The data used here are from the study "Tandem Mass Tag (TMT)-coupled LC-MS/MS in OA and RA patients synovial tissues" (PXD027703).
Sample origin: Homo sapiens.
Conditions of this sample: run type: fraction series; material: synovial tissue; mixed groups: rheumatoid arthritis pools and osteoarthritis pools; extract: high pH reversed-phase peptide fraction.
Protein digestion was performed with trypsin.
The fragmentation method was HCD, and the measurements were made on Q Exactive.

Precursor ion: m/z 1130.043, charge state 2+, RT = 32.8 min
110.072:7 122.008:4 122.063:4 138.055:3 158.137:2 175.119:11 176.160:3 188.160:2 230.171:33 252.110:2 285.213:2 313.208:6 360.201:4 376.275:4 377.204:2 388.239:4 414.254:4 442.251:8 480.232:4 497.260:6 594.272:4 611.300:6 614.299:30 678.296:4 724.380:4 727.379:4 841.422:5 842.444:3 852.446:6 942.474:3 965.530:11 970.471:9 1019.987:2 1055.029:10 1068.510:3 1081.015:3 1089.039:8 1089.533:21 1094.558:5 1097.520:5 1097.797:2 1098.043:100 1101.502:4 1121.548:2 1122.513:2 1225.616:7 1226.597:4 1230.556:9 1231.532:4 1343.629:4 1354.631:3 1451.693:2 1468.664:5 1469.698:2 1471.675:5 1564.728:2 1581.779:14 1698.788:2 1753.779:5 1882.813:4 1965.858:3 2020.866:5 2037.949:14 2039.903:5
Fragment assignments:
y1 +R	175.119
y3 +AN	360.201
y4 +H	497.260
y5 +N	611.300
y6 +L	724.380
y7 +Q	852.446
y8 +I	965.530
y9 +E	1094.558
y10 +M	1225.616
y11 +E	1354.631
y13 +LN	1581.779
b1 +[TMT6plex]-M[Oxidation]	377.204
b4 +EGD	678.296
y4-17	480.232
y5-17	594.272
y12-17	1451.693
y13-17	1564.728
b2-64	442.251
b4-64	614.299
b5-64	727.379
b6-64	841.422
b7-64	970.471
b8-64	1101.502
b9-64	1230.556
b10-64	1343.629
parent-64^2	1098.043
immonium H	110.072
cleaved tag	230.171
Proposed sequence: [TMT6plex]-M[Oxidation]EGDLNEMEIQLNHANR - very strong, 99%
Modifications: a TMT 6/10/11-plex tag on the N-terminus and oxidation on M1; Share of listed intensity explained: 65%; Cleavages seen: 12 of 16